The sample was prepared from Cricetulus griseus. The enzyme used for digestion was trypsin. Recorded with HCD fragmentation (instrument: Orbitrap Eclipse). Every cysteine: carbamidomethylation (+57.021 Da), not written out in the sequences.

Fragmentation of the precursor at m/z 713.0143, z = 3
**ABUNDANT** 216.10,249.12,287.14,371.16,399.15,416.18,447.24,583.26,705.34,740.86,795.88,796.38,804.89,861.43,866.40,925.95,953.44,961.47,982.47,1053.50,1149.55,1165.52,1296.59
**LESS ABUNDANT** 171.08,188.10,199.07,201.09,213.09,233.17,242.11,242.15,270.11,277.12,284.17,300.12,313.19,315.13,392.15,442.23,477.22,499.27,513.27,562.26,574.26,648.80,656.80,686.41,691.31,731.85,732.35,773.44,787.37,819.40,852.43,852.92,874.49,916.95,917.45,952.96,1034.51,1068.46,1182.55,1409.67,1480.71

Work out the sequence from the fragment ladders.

Converting the precursor at m/z 713.0143 (3+) to neutral mass gives 2136.021 Da.

y ions: C-terminus first, starting mass water plus a proton (19.018):
y2 284.17: +265.15 = maybe H + K; order not shown
y3 447.24: +163.07 = Y
y4 562.26: +115.02 = D
y5 691.31: +129.05 = E
y6 819.40: +128.09 = K
y7 982.47: +163.07 = Y
y8 1053.50: +71.03 = A
y9 1182.55: +129.05 = E
y10 1296.59: +114.04 = N
y11 1409.67: +113.08 = L/I
y12 1480.71: +71.04 = A
Step from the final y ion to the whole peptide (MH+): 656.32 = a gap that this step does not resolve

b fragments, read from the N-terminus, starting with one proton (1.007):
b2 216.10: +215.09 = maybe N + T, or Q + S; order not shown
b3 287.14: +71.04 = A
b4 416.18: +129.04 = E

Joining the ladders at b 416.18 and y 1480.71: 241.15 = maybe L/I + Q; order not shown

Together the steps give [215.09 Da]AE[241.15 Da]ALNEAYKEDY[265.15 Da], with each open stretch written as its mass. Any L could be I.

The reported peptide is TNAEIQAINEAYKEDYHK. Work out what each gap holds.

- TN: calculated 215.091, observed 215.09
- IQ: calculated 241.143, observed 241.15
- HK: calculated 265.154, observed 265.15
Peptide mass: 2136.012 Da (calculated).

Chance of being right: 99%
Fragment matches: 284.17 = y2; 447.24 = y3; 562.26 = y4; 691.31 = y5; 819.40 = y6; 982.47 = y7; 1053.50 = y8; 1182.55 = y9; 1296.59 = y10; 648.80 = y10++; 1409.67 = y11; 705.34 = y11++; 1480.71 = y12; 740.86 = y12++; 804.89 = y13++; 861.43 = y14++; 925.95 = y15++; 961.47 = y16++; 216.10 = b2; 287.14 = b3; 416.18 = b4; 1165.52 = y9-NH3; 583.26 = y9-NH3++; 731.85 = y12-H2O++; 732.35 = y12-NH3++; 795.88 = y13-H2O++; 796.38 = y13-NH3++; 852.43 = y14-H2O++; 852.92 = y14-NH3++; 916.95 = y15-H2O++; 917.45 = y15-NH3++; 952.96 = y16-NH3++; 199.07 = b2-NH3; 270.11 = b3-NH3; 399.15 = b4-NH3; 188.10 = a2; 201.09 = internal AE; 242.15 = internal IQ; 313.19 = internal IQA; 315.13 = internal NAE; 442.23 = internal AEIQ